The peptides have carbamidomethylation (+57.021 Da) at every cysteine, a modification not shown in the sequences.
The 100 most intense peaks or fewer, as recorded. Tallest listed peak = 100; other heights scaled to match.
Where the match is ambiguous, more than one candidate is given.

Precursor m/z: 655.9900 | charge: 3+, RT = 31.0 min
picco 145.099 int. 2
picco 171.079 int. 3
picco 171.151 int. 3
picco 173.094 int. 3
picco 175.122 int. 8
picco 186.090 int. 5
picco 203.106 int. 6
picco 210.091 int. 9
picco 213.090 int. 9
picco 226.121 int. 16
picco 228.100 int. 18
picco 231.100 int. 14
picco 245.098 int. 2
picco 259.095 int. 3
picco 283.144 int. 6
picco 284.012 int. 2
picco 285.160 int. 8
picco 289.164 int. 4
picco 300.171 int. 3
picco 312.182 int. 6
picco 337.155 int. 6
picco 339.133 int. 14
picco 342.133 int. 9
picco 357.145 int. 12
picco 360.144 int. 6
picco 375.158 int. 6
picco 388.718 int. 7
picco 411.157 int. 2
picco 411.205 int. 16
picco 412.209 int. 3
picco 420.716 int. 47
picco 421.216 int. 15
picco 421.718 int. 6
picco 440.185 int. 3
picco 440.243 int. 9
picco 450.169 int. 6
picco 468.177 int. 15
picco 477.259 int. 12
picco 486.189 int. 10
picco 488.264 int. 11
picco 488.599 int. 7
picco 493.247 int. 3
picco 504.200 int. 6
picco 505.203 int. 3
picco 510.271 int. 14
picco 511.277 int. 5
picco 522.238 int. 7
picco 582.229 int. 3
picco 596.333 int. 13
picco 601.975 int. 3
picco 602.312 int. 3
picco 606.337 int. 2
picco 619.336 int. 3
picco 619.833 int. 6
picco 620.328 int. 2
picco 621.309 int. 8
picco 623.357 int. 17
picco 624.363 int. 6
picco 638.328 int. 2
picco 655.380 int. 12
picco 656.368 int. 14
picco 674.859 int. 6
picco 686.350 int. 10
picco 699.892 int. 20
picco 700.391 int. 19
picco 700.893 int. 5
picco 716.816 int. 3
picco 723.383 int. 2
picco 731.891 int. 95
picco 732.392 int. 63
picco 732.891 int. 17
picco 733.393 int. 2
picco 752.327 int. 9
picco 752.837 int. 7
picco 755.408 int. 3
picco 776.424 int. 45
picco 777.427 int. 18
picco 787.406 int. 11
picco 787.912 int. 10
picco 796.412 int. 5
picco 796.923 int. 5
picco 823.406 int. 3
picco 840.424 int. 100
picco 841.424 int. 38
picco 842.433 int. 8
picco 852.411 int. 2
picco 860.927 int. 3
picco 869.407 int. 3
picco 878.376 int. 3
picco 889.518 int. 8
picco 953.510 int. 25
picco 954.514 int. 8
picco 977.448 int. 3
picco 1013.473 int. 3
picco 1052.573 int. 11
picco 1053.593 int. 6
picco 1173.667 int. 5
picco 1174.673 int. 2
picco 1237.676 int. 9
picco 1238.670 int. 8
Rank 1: GSTEEPQGQVLPM[+15.9949]GVQHR
ID confidence: almost certain, 99%
Modifications: oxidation on M13 | Calculated monoisotopic mass: 1964.9374 Da | Protein's organism: Homo sapiens | Residues the ladder does not order: G1-T3, P6-Q7, G8-Q9, P12-M13, G14-V15
Matched peaks:
mz,ion
175.122,y1
312.182,y2
440.243,y3
596.333,y5
840.424,y7
420.716,y7++
953.510,y8
477.259,y8++
1052.573,y9
1237.676,y11
619.336,y11++
731.891,y13++
796.412,y14++
860.927,y15++
375.158,b4
504.200,b5
1013.473,b10
776.424,y7-CH4SO
823.406,y7-NH3
388.718,y7-CH4SO++
1173.667,y11-CH4SO
674.859,y12-NH3++
699.892,y13-CH4SO++
723.383,y13-NH3++
787.406,y14-H2O++
852.411,y15-NH3++
228.100,b3-H2O
357.145,b4-H2O
486.189,b5-H2O
186.090,QG internal
203.106,TE-CO internal
213.090,TE-H2O internal
226.121,PQ internal
231.100,TE internal
245.098,PM[+15.9949] internal
259.095,EE internal
283.144,PQG internal
285.160,GQV internal
342.133,TEE-H2O internal
360.144,TEE internal
411.205,PQGQ internal
510.271,PQGQV internal
623.357,PQGQVL internal
412.209,PQGQ internal 13C
421.216,y7++ 13C
421.718,y7++ 13C2
505.203,b5 13C
511.277,PQGQV internal 13C
624.363,PQGQVL internal 13C
700.391,y13-CH4SO++ 13C
700.893,y13-CH4SO++ 13C2
732.392,y13++ 13C
732.891,y13++ 13C2
733.393,y13++ 13C3
777.427,y7-CH4SO 13C
787.912,y14-H2O++ 13C
841.424,y7 13C
842.433,y7 13C2
954.514,y8 13C
1174.673,y11-CH4SO 13C
1238.670,y11 13C

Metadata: The material is from Homo sapiens. Fragmented by HCD.